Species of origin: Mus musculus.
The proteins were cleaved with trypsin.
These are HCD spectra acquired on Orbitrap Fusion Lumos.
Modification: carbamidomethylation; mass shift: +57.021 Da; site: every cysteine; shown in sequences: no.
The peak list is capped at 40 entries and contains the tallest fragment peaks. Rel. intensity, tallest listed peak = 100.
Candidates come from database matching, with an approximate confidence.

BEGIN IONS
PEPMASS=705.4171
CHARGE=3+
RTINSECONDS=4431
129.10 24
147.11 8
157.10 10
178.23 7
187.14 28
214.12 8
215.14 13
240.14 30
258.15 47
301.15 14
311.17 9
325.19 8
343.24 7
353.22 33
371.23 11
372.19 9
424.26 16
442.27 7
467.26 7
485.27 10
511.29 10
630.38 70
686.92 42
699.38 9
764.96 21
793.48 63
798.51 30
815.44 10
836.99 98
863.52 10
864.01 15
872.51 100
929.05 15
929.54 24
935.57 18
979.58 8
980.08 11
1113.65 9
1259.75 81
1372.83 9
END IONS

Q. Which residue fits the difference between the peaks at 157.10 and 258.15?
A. Observed difference: 101.05. Matching residue: threonine (T). Residue mass: 101.05.

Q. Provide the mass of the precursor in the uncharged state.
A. With 1.00728 as the proton mass, (m/z − 1.00728) × 3 = 2113.229 Da.

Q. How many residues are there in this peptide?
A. Residues: 21.

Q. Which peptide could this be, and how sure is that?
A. GVTIASGGVLPNIHPELLAKK
Confidence: 99%

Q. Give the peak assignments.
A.
129.10 → a2
147.11 → y1
157.10 → b2
187.14 → int(TI-CO)
214.12 → int(GGV)
215.14 → int(TI)
240.14 → b3-H2O
258.15 → b3
301.15 → int(SGGV)
325.19 → int(LPN)
343.24 → a4
353.22 → b4-H2O
371.23 → b4
424.26 → b5-H2O
442.27 → b5
511.29 → b6-H2O
630.38 → y11++
686.92 → y12++
764.96 → y14++
793.48 → y15++
798.51 → y7
836.99 → y16++
872.51 → y17++
929.05 → y18++
935.57 → y8
979.58 → y19++
1259.75 → y11
1372.83 → y12